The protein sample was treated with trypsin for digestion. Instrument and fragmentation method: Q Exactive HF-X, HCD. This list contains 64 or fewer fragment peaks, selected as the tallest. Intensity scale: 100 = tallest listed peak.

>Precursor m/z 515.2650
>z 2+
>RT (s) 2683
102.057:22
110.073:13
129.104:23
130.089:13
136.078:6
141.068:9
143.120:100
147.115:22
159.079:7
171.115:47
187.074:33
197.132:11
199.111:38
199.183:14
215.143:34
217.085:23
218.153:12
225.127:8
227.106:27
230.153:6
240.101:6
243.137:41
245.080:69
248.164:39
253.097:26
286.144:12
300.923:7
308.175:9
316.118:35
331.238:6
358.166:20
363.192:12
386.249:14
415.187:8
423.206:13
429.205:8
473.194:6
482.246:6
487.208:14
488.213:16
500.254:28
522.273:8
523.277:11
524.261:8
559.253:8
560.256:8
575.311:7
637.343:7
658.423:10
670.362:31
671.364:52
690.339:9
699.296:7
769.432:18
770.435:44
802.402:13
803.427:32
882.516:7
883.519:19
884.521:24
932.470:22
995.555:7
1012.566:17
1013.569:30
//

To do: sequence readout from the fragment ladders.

Precursor record: m/z 515.2650 | charge 2+ | neutral mass 1028.515 Da.

The y series is read from the C-terminus and starts from water plus a proton (19.018):
y1 147.115: +128.097 = K
y2 218.153: +71.038 = A
y3 331.238: +113.085 = L/I
y5 575.311: +244.073 = a gap consistent with D + E, or M(+15.99) + P
y6 690.339: +115.028 = D
y7 803.427: +113.088 = L/I
y8 932.470: +129.043 = E
Delta (MH+ - last y): 97.05 = P

With a proton (1.007) as the starting point, the b ladder from the N-terminus reads:
b2 227.106: +226.099 = a gap consistent with E + P
b? 699.296: +472.190 = an unresolved gap
Taking water and the last b ion from MH+ leaves 312.22 = possibly R + R

Sequence with mass gaps: PELD{244.073}LAK. Each L may be isoleucine.

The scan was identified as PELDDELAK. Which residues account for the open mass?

DE weighs 244.070, for the gap of 244.073.
Calculated mass 1028.503 Da; observed 1028.515 Da.

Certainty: 0.99
Marked peaks:
m/z 102.057: immonium E
m/z 129.104: y1-H2O
m/z 130.089: y1-NH3
m/z 147.115: y1
m/z 199.111: a2
m/z 218.153: y2
m/z 227.106: b2
m/z 331.238: y3
m/z 575.311: y5
m/z 690.339: y6
m/z 699.296: b6
m/z 803.427: y7
m/z 932.470: y8